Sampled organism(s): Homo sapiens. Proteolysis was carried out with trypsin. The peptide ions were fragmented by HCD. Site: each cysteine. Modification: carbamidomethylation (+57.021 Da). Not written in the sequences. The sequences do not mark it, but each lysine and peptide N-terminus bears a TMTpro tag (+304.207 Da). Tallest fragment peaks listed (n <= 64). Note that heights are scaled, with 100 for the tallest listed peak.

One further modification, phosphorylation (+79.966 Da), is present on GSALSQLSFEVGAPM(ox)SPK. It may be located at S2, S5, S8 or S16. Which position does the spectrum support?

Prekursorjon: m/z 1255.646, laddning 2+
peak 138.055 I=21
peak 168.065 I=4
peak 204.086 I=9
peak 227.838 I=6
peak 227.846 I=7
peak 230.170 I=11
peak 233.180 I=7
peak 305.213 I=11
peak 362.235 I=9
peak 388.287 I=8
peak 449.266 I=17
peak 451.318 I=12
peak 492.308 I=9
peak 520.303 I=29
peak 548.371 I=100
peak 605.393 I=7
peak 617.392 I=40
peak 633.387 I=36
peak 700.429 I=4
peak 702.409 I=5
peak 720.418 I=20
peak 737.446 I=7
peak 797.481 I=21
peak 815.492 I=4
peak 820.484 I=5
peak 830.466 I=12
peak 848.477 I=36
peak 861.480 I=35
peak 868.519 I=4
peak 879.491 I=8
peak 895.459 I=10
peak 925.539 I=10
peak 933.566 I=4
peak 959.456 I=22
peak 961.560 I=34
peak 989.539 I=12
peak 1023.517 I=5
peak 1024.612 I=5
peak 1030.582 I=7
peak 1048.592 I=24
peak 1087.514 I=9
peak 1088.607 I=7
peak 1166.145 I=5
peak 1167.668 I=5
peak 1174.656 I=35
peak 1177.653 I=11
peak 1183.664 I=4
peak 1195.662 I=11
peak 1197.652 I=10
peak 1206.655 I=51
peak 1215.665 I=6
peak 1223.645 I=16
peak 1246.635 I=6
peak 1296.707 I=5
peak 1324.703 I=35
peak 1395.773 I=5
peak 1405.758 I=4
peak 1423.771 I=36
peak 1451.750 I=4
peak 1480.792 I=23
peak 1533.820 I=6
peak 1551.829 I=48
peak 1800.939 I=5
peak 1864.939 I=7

There is a fit between b10 at 1324.703, b11 at 1423.771 and b13 at 1551.829 and S16, and none between b10 at 1324.703, b11 at 1423.771 and b13 at 1551.829 and S8. A fit to b6 at 848.477, b11 at 1423.771 and b13 at 1551.829 is obtained with S16 and not with S5. Fits S16, not S2: b6 at 848.477, b11 at 1423.771 and b13 at 1551.829. The residue carrying it is S16: GSALSQLSFEVGAPM(ox)S(ph)PK.

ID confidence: high
Marked peaks:
- 451.318: y1 +K
- 548.371: y2 +P
- 959.456: y5 +PM(ox)S(ph)
- 1087.514: y7 +GA
- 362.235: b1 +G
- 449.266: b2 +S
- 520.303: b3 +A
- 633.387: b4 +L
- 720.418: b5 +S
- 848.477: b6 +Q
- 961.560: b7 +L
- 1048.592: b8 +S
- 1195.662: b9 +F
- 1324.703: b10 +E
- 1423.771: b11 +V
- 1480.792: b12 +G
- 1551.829: b13 +A
- 617.392: y3-H3PO4
- 861.480: y5-H3PO4
- 895.459: y5-CH4SO
- 989.539: y7-H3PO4
- 1023.517: y7-CH4SO
- 1088.607: y8-H3PO4
- 1451.750: y11-H3PO4
- 702.409: b5-H2O
- 830.466: b6-H2O
- 1030.582: b8-H2O
- 1177.653: b9-H2O
- 1405.758: b11-H2O
- 1533.820: b13-H2O
- 1864.939: b16-H3PO4
- 492.308: a3
- 605.393: a4
- 820.484: a6
- 933.566: a7
- 1167.668: a9
- 1296.707: a10
- 1395.773: a11
- 1206.655: precursor-H3PO4++
- 1223.645: precursor-CH4SO++
- 1246.635: precursor-H2O++
- 305.213: whole tag